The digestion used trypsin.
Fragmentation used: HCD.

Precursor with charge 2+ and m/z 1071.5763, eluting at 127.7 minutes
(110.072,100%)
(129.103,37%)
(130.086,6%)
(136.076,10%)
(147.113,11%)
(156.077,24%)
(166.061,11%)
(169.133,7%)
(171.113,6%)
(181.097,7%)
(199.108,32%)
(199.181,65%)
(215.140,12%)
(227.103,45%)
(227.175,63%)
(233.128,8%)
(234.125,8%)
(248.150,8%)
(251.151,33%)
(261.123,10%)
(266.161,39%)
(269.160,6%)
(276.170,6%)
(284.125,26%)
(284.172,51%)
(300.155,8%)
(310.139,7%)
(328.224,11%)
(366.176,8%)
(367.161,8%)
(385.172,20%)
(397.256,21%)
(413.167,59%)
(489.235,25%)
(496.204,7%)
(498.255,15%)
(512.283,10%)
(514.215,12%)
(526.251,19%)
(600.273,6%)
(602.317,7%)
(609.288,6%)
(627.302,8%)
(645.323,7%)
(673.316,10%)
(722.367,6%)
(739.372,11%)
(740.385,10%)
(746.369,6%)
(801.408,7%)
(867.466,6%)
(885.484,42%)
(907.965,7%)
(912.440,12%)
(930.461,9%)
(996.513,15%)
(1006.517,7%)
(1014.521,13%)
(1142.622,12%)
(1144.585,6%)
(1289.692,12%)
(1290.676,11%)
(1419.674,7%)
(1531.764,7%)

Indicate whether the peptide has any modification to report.
None.

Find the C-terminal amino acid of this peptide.
K (lysine).

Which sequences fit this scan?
{"ILTPEGEIFKEPYLDIHK": "high, 99%"}

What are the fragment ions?
- y1, 147.113
- y2, 284.172
- y3, 397.256
- y4, 512.283
- y7, 885.484
- y8, 1014.521
- y9, 1142.622
- y10, 1289.692
- y15(2+), 907.965
- b2, 227.175
- b3, 328.224
- b7, 740.385
- y1-18, 129.103
- y1-17, 130.086
- y2-18, 266.161
- y7-18, 867.466
- y8-18, 996.513
- y17-17(2+), 1006.517
- b7-18, 722.367
- a2, 199.181
- internal-TP-28, 171.113
- internal-TP-18, 181.097
- internal-TP, 199.108
- internal-LT, 215.140
- internal-PE, 227.103
- internal-PY-28, 233.128
- internal-IH, 251.151
- internal-PY, 261.123
- internal-FK, 276.170
- internal-PEG, 284.125
- internal-GEI, 300.155
- internal-DIH, 366.176
- internal-TPEG, 385.172
- internal-PEGE, 413.167
- internal-PYLD, 489.235
- internal-PEGEI, 526.251
- internal-PYLDI, 602.317
- internal-PEGEIF, 673.316
- imm H, 110.072
- imm Y, 136.076

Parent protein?
Hedgehog-interacting protein (HHIP, Q96QV1), residues 253 to 270.

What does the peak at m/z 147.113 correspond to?
The identity of the m/z 147.113 peak is y1: the last residue (K), charge 1+.